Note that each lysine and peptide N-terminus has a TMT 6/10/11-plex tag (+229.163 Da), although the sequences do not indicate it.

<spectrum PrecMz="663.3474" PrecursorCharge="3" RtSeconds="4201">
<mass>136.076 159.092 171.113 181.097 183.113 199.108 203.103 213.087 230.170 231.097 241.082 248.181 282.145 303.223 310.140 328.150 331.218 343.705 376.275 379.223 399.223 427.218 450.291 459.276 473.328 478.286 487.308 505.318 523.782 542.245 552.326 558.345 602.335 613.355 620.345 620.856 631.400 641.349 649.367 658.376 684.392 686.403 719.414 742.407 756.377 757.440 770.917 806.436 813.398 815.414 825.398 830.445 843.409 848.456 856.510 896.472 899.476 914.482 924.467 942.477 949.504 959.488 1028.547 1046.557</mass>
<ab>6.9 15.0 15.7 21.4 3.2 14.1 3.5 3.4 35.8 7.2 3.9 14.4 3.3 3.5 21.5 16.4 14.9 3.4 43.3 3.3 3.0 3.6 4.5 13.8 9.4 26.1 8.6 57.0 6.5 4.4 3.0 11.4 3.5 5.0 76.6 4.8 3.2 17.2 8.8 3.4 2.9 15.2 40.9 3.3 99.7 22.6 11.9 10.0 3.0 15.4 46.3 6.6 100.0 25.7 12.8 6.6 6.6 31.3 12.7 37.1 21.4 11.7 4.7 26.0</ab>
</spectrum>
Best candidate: TFYDSVPTEVDEK - 99%
PTMs: only the fixed ones
Elemental formula: C84[13C]8H140N16[15N]2O30
Error: +0.6 ppm
Explained intensity: 81%
Backbone bonds with an ion: 12 of 12
Residues whose order the peaks leave open: none
Fragment matches: b5 843.409, b4 756.377, y3 620.345, y2 505.318, b5-H2O 825.398, y1 376.275, y4 719.414, b6 942.477, whole tag 230.170, a6 914.482, b2 478.286, y7 1046.557, y5 848.456, int(PTE-H2O) 310.140, int(PT-H2O) 181.097, y6 949.504, b3 641.349, int(PTE) 328.150, int(PT-CO) 171.113, a5 815.414, b1 331.218, int(PT) 199.108, b6-H2O 924.467, y2-H2O 487.308, int(TE) 231.097, imm. Y 136.076, y5-H2O 830.445, y7++ 523.782, a3 613.355, y7-H2O 1028.547, a2 450.291, int(PTEVD) 542.245, int(VPTE) 427.218, int(TE-CO) 203.103, a1 303.223, y3-H2O 602.335, int(TE-H2O) 213.087

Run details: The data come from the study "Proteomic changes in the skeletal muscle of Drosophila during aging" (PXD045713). Sampled organism(s): Drosophila melanogaster. Sample details: run type: fraction series; strain: w1118; material: thorax (skeletal muscle), male; mixed conditions: age 1 week and 8 weeks; fraction: 10. The peptides come from proteins digested with trypsin. Instrument used: Orbitrap Fusion. Fragmentation used: HCD.